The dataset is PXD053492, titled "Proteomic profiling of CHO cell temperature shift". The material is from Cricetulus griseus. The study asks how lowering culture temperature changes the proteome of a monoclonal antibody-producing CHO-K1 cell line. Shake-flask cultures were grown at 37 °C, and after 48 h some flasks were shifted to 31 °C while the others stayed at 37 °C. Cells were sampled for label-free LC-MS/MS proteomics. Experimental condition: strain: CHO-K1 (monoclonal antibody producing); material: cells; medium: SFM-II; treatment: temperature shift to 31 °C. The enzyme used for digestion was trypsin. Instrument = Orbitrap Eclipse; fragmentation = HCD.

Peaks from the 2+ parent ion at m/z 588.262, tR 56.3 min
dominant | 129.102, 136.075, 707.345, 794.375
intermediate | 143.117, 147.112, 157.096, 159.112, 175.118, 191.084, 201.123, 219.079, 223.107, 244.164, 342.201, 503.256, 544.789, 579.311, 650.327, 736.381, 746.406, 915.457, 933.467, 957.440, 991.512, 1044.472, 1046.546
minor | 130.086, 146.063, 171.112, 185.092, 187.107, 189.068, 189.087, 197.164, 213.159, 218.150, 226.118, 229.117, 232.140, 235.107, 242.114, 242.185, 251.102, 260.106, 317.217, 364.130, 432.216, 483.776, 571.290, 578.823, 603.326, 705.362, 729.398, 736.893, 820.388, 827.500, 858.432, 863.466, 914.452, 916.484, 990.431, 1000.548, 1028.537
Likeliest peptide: MSYSGFAAEGR
How sure: very high
Theoretical neutral mass: 1174.5077 Da
Share of listed intensity explained: 34%
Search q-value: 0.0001
Order not shown by the fragments: A8-E9
Peak identities:
  136.075 Imm-Y
  175.118 y1
  191.084 a2
  219.079 b2
  232.140 y2
  364.130 b3-H2O
  432.216 y4
  503.256 y5
  650.327 y6
  707.345 y7
  794.375 y8
  957.440 y9
  1044.472 y10